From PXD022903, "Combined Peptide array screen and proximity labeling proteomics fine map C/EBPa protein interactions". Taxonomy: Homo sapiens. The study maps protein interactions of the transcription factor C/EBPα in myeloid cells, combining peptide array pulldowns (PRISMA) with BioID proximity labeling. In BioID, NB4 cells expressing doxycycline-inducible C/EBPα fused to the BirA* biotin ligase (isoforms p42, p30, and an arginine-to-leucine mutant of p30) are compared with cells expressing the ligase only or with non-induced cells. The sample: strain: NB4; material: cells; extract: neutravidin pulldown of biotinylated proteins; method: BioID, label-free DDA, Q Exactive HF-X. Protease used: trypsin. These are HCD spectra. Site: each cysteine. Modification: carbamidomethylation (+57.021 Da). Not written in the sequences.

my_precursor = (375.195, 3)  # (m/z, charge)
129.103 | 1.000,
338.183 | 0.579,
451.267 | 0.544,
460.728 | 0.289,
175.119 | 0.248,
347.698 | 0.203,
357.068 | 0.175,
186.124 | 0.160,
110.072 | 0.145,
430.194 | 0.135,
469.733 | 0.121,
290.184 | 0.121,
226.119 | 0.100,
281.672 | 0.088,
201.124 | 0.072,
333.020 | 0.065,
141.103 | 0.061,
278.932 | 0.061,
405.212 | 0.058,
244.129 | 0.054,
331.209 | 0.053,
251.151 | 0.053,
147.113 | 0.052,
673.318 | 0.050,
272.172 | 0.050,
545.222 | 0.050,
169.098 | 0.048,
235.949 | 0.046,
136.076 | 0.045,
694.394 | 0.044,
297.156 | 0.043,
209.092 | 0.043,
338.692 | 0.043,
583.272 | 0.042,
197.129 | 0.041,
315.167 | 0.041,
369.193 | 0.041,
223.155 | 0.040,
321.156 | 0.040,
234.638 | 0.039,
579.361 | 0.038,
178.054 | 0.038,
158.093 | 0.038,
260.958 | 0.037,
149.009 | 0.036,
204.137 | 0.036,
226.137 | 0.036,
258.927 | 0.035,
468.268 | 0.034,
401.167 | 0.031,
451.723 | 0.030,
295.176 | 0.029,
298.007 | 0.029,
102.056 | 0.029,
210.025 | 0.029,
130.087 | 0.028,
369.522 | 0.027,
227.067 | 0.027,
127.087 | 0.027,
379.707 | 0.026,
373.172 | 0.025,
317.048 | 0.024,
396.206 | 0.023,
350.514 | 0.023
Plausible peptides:
#1 GKEDDKIYR (confidence 0.99)
Modifications: none
Share of listed intensity explained: 55%
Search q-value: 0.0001
Species: Homo sapiens
Precursor neutral mass: 1122.563 Da
Residues the ladder does not order: G1-K2
Peak identities: y(2) (338.183); y(3) (451.267); y(7)-H2O²⁺ (460.728); y(1) (175.119); y(5)²⁺ (347.698); b(2) (186.124); b(4) (430.194); y(7)²⁺ (469.733); y(4)²⁺ (290.184); y(4)-NH3²⁺ (281.672); y(6)²⁺ (405.212); DK internal (244.129); b(6) (673.318); b(5) (545.222); b(2)-NH3 (169.098); immonium Y (136.076); y(5) (694.394); b(3)-H2O (297.156); y(5)-H2O²⁺ (338.692); b(3) (315.167); prec-H2O³⁺ (369.193); y(2)-NH3 (321.156); y(4) (579.361); y(1)-NH3 (158.093); y(3)²⁺ (226.137); immonium E (102.056); prec-NH3³⁺ (369.522); KED internal (373.172); y(6)-H2O²⁺ (396.206)